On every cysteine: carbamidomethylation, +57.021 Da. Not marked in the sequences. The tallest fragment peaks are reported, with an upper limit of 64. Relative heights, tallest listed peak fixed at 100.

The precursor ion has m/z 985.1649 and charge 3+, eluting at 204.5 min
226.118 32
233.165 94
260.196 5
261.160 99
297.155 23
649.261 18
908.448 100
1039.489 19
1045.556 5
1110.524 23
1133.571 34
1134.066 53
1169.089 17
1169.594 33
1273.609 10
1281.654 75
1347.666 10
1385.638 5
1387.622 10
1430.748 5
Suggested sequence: FIMPQAPTRPVTINGGYAMPSWYDIK
Confidence: fairly confident
Competing matches: none close
Chemical formula: C137H205N33O36S2
Precursor error: +2.1 ppm
Explained intensity: 98%
Bond coverage: 10 of 25
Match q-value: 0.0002
Precursor neutral mass: 2952.473 Da
Stretches of unproven order: F1-I2, P4-Q5, P7-N14, P20-D24, I25-K26
Assignments: 226.12 = int PQ, 233.17 = a2, 260.20 = y2, 261.16 = b2, 297.16 = int PQA, 649.26 = int PSWYD, 908.45 = y7, 1039.49 = y8, 1110.52 = y9, 1133.57 = y20++, 1134.07 = y20++ M+1, 1169.09 = y21++, 1169.59 = y21++ M+1, 1273.61 = y10, 1281.65 = y23++, 1347.67 = b24++, 1387.62 = y12

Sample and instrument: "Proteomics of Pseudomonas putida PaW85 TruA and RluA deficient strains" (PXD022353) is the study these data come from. The origin of the sample is Pseudomonas putida KT2440. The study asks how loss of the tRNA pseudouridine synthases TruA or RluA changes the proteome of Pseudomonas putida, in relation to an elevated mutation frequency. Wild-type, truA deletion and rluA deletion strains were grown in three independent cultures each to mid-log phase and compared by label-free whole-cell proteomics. Sample details: strain: PaW85 (KT2440 isogenic); material: whole cells; genotype: rluA deletion; medium: M9 glucose + casamino acids; time: mid-log phase. The protein sample was treated with trypsin for digestion. Recorded on LTQ Orbitrap XL.